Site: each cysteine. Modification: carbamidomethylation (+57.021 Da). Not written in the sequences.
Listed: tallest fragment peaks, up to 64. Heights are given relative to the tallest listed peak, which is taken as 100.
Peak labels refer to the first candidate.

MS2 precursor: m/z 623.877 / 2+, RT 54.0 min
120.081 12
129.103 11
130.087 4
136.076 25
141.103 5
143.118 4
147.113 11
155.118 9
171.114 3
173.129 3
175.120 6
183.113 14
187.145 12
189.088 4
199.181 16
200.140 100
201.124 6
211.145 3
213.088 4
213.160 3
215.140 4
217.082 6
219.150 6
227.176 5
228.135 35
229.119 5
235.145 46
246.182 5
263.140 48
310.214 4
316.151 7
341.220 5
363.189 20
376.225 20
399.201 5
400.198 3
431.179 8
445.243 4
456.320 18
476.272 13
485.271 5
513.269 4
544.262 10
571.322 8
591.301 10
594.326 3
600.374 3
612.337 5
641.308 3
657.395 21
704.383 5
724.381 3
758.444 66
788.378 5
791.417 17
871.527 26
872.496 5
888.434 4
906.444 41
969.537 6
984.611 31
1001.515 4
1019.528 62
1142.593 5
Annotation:
ion	m/z
y1+	147.113
y2+	246.182
y4+	456.320
y6+	600.374
y8+	758.444
y9+	871.527
y10+	984.611
b2+	263.140
b3+	376.225
y1-H2O+	129.103
y1-NH3+	130.087
a2+	235.145
PLV internal	310.214
imm(Y)	136.076
Candidate peptides:
  YVLIASGSPLVK (confidence 99%)
Mods: none
Molecular formula: C59H99N13O16
Calculated mass: 1245.7333 Da
Cleavages seen: 7 of 11
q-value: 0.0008
Precursor neutral mass: 1245.739 Da
Order not shown by the fragments: Y1-V2, A5-S6, G7-S8, P9-L10

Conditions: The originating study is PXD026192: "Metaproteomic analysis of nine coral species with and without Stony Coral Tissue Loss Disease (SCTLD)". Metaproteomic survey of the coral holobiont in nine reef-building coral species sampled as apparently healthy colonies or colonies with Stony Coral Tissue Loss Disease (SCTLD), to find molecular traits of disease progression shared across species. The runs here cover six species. Conditions of this sample: organism: Diploria labyrinthiformis; material: coral nubbin (tissue with skeleton). Cleavage enzyme: trypsin. Instrument | Orbitrap Fusion Lumos.